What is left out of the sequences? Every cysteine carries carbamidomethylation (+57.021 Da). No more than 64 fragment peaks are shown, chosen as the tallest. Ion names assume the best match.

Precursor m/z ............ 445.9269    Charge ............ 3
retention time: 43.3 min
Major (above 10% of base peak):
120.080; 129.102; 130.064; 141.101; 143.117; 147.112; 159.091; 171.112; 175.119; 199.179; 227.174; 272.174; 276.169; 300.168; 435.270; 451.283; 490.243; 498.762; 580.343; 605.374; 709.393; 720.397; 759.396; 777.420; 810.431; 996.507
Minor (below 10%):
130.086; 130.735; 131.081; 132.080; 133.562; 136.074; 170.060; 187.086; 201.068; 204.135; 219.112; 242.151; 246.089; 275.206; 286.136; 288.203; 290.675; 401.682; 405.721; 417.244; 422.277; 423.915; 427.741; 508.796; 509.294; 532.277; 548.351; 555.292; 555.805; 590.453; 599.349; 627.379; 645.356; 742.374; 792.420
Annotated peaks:
- 147.112: y1 +K
- 275.206: y2 +K
- 422.277: y3 +F
- 580.343: y5 +SA
- 290.675: y5^2
- 709.393: y6 +E
- 810.431: y7 +T
- 405.721: y7^2
- 996.507: y8 +W
- 498.762: y8^2
- 555.292: y9^2 +I
- 227.174: b2 +LI
- 627.379: b5 +IWT
- 129.102: y1-H2O
- 130.086: y1-NH3
- 792.420: y7-H2O
- 490.243: y8-NH3^2
- 199.179: a2
- 219.112: AF internal
- 272.174: IW-CO internal
- 276.169: FK internal
- 300.168: IW internal
- 120.080: immonium F
- 159.091: immonium W
Leading candidate: LIIWTESAFKK - 99%
Modified residues: none | Formula: C65H102N14O16 | Share of listed intensity explained: 56% | Backbone bonds with an ion: 8 of 10 | Neutral mass: 1334.759 Da | Order not fixed by the main ion series: S7-A8

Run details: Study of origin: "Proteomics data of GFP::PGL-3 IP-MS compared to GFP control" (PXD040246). The specimen is from Caenorhabditis elegans. Enzymatic digestion was performed using trypsin. Instrument: Orbitrap Exploris 480, HCD.